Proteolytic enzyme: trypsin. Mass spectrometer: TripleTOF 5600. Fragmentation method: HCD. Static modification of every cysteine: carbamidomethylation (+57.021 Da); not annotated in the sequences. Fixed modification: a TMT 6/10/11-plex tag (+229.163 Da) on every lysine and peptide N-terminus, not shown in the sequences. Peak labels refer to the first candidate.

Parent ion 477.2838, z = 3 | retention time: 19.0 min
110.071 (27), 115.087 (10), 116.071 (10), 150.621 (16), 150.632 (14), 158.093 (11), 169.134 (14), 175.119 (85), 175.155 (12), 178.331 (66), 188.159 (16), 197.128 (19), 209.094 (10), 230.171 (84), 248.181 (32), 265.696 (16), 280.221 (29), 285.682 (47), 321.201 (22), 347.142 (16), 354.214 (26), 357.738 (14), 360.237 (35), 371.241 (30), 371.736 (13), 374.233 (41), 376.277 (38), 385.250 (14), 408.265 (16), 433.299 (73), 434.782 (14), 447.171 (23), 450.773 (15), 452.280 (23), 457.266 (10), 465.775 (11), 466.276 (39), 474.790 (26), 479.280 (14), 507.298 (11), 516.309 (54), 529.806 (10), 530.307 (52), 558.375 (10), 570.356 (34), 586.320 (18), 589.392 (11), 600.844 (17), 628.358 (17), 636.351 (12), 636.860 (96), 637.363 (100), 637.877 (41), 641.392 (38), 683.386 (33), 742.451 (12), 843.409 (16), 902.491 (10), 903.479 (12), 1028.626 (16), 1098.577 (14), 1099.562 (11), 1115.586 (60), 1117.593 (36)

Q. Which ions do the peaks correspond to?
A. 175.119 y1, 371.241 y3, 586.320 y5, 683.386 y6, 843.409 y7, 374.233 b2++, 466.276 b4++, 530.307 b5++, 628.358 b7++, 158.093 y1-NH3, 354.214 y3-NH3, 457.266 b4-H2O++, 230.171 whole tag

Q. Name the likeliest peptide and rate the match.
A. KCPSQPVR (99%)

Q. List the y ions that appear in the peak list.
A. y1, y3, y5, y6 and y7.

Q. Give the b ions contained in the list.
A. b2, b4, b5 and b7.